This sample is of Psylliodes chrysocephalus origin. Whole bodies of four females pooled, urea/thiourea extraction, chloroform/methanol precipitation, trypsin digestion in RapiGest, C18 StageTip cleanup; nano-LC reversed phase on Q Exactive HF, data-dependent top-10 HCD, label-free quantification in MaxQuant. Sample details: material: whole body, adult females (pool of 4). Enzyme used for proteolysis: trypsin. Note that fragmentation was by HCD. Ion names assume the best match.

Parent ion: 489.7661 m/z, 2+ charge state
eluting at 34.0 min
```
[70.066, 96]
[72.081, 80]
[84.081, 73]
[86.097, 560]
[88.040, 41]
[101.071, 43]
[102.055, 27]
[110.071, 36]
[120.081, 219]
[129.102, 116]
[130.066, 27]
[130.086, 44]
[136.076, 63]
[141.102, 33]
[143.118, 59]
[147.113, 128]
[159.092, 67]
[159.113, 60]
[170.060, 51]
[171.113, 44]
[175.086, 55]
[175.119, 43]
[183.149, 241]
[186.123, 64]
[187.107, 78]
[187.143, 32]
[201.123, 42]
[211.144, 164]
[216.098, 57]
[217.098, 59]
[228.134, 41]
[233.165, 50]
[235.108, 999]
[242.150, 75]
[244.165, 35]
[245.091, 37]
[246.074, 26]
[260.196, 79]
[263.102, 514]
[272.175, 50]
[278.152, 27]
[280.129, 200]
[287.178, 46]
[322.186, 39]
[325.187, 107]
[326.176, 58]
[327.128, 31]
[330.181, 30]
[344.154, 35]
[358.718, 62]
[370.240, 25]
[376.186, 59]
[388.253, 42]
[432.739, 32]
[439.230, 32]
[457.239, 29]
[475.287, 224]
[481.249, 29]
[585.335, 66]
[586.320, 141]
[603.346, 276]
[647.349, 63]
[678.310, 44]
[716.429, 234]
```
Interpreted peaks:
y1 +K: 147.11
y2 +L: 260.20
y3 +Q: 388.25
y4 +S: 475.29
y5 +Q: 603.35
y6 +I: 716.43
y6^2: 358.72
b2 +DF: 263.10
b3 +I: 376.19
y1-H2O: 129.10
y1-NH3: 130.09
y5-H2O: 585.34
y5-NH3: 586.32
b2-H2O: 245.09
a1: 88.04
a2: 235.11
precursor-NH3^2: 481.25
internal QS: 216.10
internal IQ: 242.15
internal QSQ: 344.15
internal IQSQ: 457.24
immonium K-NH3: 84.08
immonium L/I: 86.10
immonium Q: 101.07
immonium F: 120.08
Proposed sequence: DFIQSQLK (near certain)
PTMs: none | Formula: C44H71N11O14 | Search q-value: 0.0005 | Order not fixed by the main ion series: D1-F2